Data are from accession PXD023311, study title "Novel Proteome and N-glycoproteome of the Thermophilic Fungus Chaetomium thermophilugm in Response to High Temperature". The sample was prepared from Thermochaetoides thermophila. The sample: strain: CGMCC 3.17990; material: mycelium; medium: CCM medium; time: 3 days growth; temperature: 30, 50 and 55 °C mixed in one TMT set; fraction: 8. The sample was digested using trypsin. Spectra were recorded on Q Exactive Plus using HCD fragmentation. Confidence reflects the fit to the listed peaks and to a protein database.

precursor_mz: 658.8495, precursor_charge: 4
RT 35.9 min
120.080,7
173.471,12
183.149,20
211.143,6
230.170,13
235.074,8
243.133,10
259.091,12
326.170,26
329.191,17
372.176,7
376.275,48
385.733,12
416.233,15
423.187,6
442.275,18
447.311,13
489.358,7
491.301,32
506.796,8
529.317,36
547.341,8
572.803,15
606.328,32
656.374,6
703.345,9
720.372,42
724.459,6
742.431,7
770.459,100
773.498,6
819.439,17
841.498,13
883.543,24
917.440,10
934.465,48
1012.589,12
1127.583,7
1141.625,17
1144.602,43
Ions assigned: 376.275 -> y1+ | 491.301 -> y2+ | 606.328 -> y3+ | 720.372 -> y4+ | 819.439 -> y5+ | 934.465 -> y6+ | 1144.602 -> y8+ | 572.803 -> y8++ | 416.233 -> b2+ | 529.317 -> b3+ | 770.459 -> b5+ | 883.543 -> b6+ | 1012.589 -> b7+ | 1141.625 -> b8+ | 703.345 -> y4-NH3+ | 917.440 -> y6-NH3+ | 1127.583 -> y8-NH3+ | 183.149 -> PI-CO internal | 211.143 -> PI internal | 235.074 -> SM[Oxidation] internal | 243.133 -> IE internal | 259.091 -> EE internal | 326.170 -> PID internal | 372.176 -> IEE internal | 230.170 -> tag ion
Candidate: [TMT6plex]-DALQIIEEISM[Oxidation]PIDVNDDK[TMT6plex] - confident
Elemental formula: C108[13C]8H192N24[15N]2O40S | Theoretical neutral mass: 2631.3719 Da | Error: -1.1 ppm | Explained intensity: 81% | Source protein: T-complex protein 1 subunit gamma (CTHT_0002430, G0RZC0) | Residues: 154-172 | Precursor neutral mass: 2631.369 Da